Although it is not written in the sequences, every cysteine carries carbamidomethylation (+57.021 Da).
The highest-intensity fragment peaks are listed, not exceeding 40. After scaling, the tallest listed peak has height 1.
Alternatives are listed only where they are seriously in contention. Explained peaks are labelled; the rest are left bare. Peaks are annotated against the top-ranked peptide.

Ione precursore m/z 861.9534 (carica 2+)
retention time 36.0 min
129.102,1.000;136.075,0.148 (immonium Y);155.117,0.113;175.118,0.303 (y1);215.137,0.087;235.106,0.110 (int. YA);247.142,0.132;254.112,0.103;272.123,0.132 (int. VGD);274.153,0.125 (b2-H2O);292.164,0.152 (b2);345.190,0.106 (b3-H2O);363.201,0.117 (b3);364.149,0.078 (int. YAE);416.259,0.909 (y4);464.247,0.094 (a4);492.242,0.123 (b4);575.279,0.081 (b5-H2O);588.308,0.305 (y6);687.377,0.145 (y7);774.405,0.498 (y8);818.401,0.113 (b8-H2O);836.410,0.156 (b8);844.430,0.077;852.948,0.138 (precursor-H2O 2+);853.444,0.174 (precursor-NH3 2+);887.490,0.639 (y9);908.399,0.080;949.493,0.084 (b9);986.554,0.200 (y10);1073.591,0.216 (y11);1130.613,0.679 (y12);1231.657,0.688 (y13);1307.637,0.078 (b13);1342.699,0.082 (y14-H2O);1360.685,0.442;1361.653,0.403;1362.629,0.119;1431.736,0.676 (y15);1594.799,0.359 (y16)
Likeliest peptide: KYAETGSVISVGDGIAR
Reliability: confident, 99%
Could also be: none in contention
Theoretical neutral mass: 1721.8948 Da
Intensity explained: 75%
Bonds covered: 13 of 16
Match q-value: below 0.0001
Neutral mass: 1721.892 Da

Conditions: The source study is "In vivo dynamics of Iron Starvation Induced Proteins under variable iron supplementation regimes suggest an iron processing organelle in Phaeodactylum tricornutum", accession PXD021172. Sample origin: Phaeodactylum tricornutum. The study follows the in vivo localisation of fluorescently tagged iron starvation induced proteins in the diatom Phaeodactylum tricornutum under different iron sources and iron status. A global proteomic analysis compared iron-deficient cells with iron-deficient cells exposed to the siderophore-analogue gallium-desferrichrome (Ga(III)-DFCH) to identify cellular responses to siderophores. Sample conditions: material: cells. Peptides were generated by digestion with trypsin. Instrument of acquisition: Q Exactive Plus.